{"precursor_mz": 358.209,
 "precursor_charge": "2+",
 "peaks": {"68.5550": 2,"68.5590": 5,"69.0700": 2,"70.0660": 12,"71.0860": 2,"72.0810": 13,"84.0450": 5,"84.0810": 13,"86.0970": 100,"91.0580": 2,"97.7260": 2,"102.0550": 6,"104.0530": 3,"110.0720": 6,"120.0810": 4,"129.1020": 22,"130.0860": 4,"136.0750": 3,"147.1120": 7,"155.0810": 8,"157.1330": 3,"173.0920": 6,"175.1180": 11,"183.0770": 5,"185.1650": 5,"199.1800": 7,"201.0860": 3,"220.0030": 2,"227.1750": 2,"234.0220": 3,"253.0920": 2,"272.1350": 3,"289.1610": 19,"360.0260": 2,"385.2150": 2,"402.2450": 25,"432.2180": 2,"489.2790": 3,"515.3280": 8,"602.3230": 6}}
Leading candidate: LVAAGER
Certainty: favoured
Peak identities:
- Imm-L/I, 86.0970
- Imm-V, 72.0810
- y1, 175.1180
- Imm-E, 102.0550
- y6, 602.3230
- a2, 185.1650
- Imm-E-H2O, 84.0450
- y4, 432.2180

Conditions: Sample origin: Arabidopsis thaliana. The digestion used trypsin.